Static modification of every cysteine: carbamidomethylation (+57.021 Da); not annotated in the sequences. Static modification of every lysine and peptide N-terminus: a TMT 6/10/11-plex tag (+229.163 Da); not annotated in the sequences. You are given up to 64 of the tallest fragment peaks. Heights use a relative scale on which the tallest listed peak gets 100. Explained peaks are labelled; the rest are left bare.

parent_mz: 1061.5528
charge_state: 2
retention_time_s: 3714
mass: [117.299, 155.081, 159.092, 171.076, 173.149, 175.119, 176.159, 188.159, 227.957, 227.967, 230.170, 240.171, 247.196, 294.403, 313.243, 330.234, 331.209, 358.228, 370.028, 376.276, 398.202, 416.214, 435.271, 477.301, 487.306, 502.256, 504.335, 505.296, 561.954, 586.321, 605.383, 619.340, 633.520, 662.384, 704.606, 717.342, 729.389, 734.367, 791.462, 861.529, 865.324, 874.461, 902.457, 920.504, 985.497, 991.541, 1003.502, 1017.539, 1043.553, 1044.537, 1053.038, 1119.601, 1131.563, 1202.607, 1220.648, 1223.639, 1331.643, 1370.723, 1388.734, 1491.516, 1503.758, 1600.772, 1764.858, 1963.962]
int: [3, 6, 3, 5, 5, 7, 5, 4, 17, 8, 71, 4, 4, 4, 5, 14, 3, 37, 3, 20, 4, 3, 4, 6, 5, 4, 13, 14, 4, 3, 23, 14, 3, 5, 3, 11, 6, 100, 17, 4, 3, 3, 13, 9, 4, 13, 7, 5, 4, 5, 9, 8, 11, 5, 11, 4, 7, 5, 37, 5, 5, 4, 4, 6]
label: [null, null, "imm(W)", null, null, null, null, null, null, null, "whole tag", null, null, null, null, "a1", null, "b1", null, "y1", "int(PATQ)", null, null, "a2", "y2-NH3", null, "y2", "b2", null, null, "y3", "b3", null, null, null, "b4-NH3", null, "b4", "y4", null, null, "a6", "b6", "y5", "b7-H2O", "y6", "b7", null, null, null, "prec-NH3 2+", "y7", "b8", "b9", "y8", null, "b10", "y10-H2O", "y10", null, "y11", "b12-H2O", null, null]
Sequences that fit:
- QFNDPATQAEWTQK	0.99
Chemical formula: C89[13C]8H146N22[15N]2O29; Calculated monoisotopic mass: 2121.0897 Da; Precursor error: +0.7 ppm; Share of listed intensity explained: 76%; Cleavage: one end was not made by the enzyme; Order not fixed by the main ion series: P5-A6

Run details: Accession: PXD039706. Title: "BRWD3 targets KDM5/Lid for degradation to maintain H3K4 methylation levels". Sample source (organism): Drosophila melanogaster. Recorded for this sample: material: embryos; time: 18-24 h after egg laying; extract: anti-HA immunoprecipitation; mixed conditions: BRWD3-HA IP and Oregon-R control IP, 3 replicates each. Proteins were cut into peptides with trypsin. Acquired on Orbitrap Fusion with HCD.